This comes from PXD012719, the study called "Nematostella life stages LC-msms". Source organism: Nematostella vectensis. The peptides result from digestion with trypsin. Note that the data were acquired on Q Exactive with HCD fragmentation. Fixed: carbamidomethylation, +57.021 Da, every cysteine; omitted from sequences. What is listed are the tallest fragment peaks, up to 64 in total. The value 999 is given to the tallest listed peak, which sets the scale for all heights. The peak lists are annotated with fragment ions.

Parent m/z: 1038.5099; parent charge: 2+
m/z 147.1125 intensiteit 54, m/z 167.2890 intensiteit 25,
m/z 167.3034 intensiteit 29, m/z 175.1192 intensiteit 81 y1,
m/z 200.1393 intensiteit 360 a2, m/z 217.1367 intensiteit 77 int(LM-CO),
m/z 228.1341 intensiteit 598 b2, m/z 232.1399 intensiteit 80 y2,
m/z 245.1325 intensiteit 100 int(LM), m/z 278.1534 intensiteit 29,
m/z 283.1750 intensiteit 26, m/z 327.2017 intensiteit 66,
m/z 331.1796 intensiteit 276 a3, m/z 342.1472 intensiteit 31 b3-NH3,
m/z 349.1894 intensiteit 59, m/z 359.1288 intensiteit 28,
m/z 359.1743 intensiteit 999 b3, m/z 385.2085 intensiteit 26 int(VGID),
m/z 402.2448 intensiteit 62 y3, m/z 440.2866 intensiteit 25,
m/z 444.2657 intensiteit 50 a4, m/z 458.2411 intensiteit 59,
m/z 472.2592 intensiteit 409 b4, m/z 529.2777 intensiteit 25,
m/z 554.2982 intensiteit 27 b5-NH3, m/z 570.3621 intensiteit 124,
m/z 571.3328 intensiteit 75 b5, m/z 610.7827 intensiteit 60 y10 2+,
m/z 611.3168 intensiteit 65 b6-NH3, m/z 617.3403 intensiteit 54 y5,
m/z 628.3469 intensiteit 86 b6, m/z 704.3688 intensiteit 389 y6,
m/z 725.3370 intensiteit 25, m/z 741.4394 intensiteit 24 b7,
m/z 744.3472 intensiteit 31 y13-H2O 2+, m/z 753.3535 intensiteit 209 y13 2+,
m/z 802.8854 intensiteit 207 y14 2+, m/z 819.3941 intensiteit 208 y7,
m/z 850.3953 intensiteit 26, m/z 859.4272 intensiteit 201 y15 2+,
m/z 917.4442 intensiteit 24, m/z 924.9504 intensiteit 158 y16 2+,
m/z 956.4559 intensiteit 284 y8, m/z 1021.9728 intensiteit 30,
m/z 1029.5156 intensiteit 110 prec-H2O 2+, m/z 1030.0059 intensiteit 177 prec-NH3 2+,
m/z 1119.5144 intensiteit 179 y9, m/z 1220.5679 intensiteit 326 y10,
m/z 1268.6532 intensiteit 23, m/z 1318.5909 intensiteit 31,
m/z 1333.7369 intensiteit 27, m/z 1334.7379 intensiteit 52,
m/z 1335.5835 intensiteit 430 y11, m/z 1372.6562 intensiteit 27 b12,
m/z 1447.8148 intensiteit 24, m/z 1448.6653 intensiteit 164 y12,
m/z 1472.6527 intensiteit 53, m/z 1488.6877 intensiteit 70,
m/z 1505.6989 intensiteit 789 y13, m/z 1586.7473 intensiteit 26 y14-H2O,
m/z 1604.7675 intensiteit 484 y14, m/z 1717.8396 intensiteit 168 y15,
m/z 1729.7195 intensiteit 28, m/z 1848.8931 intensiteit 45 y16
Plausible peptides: {"NLMIVGIDTYHDSSQK[Acetyl]GR": "90%"}
Monoisotopic mass: 2075.0106 Da | Explained intensity: 89% | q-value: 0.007 | Measured neutral mass: 2075.005 Da | Order not fixed by the main ion series: N1-L2, S14-Q15